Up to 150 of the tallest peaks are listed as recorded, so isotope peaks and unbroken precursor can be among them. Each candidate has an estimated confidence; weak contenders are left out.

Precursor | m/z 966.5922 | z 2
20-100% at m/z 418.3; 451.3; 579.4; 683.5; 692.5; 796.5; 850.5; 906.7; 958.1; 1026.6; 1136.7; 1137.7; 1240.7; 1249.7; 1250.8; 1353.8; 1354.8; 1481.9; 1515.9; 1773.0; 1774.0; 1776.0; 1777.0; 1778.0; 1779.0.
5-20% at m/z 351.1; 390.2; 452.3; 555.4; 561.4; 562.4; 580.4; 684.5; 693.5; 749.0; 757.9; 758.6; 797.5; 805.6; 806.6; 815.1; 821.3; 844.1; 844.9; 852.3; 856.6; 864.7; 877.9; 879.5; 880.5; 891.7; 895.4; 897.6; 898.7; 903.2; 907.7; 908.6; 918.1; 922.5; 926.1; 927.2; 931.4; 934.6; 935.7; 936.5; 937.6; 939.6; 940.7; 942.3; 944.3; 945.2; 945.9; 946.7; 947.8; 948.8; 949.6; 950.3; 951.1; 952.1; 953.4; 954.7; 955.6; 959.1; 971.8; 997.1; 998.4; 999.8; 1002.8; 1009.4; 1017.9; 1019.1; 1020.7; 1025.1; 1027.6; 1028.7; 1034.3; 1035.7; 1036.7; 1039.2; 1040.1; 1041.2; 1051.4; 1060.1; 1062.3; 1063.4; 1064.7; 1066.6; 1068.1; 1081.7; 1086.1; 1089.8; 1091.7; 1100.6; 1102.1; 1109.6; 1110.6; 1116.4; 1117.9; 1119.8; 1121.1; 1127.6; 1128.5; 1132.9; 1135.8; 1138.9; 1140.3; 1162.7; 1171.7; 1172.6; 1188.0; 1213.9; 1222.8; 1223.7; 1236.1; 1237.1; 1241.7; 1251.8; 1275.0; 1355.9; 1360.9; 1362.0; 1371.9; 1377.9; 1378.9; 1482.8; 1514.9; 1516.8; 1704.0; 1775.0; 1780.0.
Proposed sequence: (tmtpro)-LHQLTETLIQK(tmtpro) (99%)
Elemental formula: C75[13C]14H152N18[15N]4O24; Error: -0.1 ppm; Intensity explained: 42%; Backbone bonds with an ion: 10 of 10; Protein match: Golgin subfamily A member 5 (GOLGA5, Q8TBA6)
Fragment assignments:
958.1,precursor-H2O^2
1353.8,b9
451.3,y1
692.5,y3
579.4,y2
1354.8,b9 M+1
418.3,b1
906.7,y5
1249.7,y8
1136.7,y7
1240.7,b8
796.5,b4
1481.9,b10
1026.6,b6
683.5,b3
1137.7,y7 M+1
1514.9,y10
1482.8,b10 M+1
555.4,b2
1241.7,b8 M+1
1035.7,y6
562.4,y2-NH3
805.6,y4
879.5,b5-H2O
1223.7,b8-NH3
1222.8,b8-H2O
693.5,y3 M+1
1109.6,b7-H2O
907.7,y5 M+1
1377.9,y9
1036.7,y6 M+1
1027.6,b6 M+1
1127.6,b7
684.5,b3 M+1
897.6,b5
797.5,b4 M+1
1128.5,b7 M+1
390.2,a1
452.3,y1 M+1
806.6,y4 M+1
749.0,y10-H2O^2
1360.9,y9-NH3
1119.8,y7-NH3
561.4,y2-H2O
757.9,y10^2

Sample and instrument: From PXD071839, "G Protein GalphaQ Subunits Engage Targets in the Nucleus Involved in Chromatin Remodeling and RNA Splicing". The sample comes from Homo sapiens. Digestion: trypsin. Instrument and fragmentation method: Orbitrap Fusion, CID. Fragment tolerance: 0.5 m/z.